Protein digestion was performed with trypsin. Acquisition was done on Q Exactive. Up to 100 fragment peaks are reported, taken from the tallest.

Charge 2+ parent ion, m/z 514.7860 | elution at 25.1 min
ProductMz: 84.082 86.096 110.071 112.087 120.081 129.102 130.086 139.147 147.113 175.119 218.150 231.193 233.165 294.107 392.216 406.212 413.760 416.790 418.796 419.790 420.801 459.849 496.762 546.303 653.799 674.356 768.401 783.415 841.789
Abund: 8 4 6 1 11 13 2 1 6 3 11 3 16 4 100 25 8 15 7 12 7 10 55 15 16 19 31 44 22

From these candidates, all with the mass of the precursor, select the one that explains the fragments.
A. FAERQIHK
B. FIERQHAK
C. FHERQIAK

The answer is B.

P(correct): 0.98
Fragment ions: 84.08 is Imm-K-NH3, 86.10 is Imm-L/I, 110.07 is Imm-H, 112.09 is Imm-R-NH3, 120.08 is Imm-F, 129.10 is y1-H2O+, 130.09 is y1-NH3+, 147.11 is y1+, 218.15 is y2+, 233.17 is a2+, 406.21 is b6++, 546.30 is b4+, 674.36 is b5+, 768.40 is y6+